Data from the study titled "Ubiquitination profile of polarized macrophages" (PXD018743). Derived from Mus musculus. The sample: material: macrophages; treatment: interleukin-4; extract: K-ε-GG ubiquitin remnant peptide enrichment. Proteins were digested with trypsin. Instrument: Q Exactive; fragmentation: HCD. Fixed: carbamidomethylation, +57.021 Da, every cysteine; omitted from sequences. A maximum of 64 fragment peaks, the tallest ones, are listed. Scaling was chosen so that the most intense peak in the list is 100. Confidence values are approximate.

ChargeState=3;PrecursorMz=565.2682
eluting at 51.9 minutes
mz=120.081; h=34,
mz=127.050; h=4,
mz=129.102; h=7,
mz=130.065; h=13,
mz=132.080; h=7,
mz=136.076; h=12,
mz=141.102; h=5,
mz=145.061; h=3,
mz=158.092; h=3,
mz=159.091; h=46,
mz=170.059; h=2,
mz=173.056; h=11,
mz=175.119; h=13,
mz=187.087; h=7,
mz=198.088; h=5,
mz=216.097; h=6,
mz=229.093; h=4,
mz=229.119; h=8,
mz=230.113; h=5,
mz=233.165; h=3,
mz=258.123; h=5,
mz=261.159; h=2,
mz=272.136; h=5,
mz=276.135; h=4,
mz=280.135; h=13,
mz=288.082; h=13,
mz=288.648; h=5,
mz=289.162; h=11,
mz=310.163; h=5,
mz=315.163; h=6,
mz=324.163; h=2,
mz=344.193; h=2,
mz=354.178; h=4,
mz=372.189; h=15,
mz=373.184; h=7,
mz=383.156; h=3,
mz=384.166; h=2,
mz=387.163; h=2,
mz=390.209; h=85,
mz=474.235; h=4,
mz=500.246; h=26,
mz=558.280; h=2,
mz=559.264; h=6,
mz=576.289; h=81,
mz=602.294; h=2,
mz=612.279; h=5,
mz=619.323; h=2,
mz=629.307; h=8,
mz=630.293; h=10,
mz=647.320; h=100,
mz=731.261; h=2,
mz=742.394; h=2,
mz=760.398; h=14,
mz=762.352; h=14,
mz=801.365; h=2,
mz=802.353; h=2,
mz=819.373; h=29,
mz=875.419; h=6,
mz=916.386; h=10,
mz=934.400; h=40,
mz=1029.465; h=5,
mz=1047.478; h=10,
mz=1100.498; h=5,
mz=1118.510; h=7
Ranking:
#1 K[+114.0429]EQFLDGDAWTNR	near certain
Elemental formula: C73H108N22O25
Calculated monoisotopic mass: 1692.7856 Da
Error: -1.7 ppm
Matched intensity: 88%
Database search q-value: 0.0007
Protein's organism: Mus musculus
Precursor neutral mass: 1692.783 Da
Termini: one end was not made by the enzyme
Order not fixed by the main ion series: K1-E2
Assigned peaks:
ion	m/z
y1	175.119
y2	289.162
y3	390.209
y4	576.289
y4^2+	288.648
y6	762.352
y7	819.373
y8	934.400
b2	372.189
b3	500.246
b4	647.320
b4^2+	324.163
b5	760.398
b6	875.419
b8	1047.478
b9	1118.510
y1-NH3	158.092
y2-NH3	272.136
y3-NH3	373.184
y4-H2O	558.280
y4-NH3^2+	280.135
y5-H2O^2+	315.163
y7-H2O	801.365
y7-NH3	802.353
y8-H2O	916.386
b2-H2O	354.178
b4-H2O	629.307
b4-NH3	630.293
b5-H2O	742.394
b8-H2O	1029.465
b9-H2O	1100.498
a2	344.193
a4	619.323
prec-H2O^3+	559.264
int DG-CO	145.061
int DG	173.056
int TN-H2O	198.088
int TN	216.097
int LD	229.119
int FL-CO	233.165
int AW	258.123
int FL	261.159
int QF	276.135
int DGD	288.082
imm(F)	120.081
imm(W)	159.091